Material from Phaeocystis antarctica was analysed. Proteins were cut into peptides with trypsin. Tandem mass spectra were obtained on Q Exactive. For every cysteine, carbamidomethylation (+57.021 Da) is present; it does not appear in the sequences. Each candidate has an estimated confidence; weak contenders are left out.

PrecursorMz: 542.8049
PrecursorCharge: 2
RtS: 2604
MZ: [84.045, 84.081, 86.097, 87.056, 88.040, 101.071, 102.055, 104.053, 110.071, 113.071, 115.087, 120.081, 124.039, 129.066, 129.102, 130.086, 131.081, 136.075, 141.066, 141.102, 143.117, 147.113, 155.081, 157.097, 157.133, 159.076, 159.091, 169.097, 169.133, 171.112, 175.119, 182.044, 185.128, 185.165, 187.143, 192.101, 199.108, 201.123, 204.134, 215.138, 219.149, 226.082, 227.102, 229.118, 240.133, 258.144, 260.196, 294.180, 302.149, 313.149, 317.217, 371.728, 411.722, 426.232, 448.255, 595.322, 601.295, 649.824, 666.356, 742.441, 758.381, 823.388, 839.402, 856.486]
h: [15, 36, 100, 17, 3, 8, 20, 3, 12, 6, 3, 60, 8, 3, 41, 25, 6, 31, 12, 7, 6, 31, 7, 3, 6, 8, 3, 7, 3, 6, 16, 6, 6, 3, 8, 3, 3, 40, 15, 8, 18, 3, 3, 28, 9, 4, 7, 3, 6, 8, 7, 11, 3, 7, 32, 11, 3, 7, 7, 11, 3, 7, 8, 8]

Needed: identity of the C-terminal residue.
K (lysine).

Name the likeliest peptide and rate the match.
1) VENPTNILGK 0.98

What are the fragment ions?
84.045 immonium E-H2O | 84.081 immonium K-NH3 | 86.097 immonium L/I | 87.056 immonium N | 102.055 immonium E | 129.102 y1-H2O | 130.086 y1-NH3 | 147.113 y1 | 201.123 a2 | 204.134 y2 | 229.118 b2 | 313.149 internal-NPT | 317.217 y3 | 371.728 y7²⁺ | 426.232 internal-PTNI | 742.441 y7 | 856.486 y8

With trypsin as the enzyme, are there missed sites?
Zero.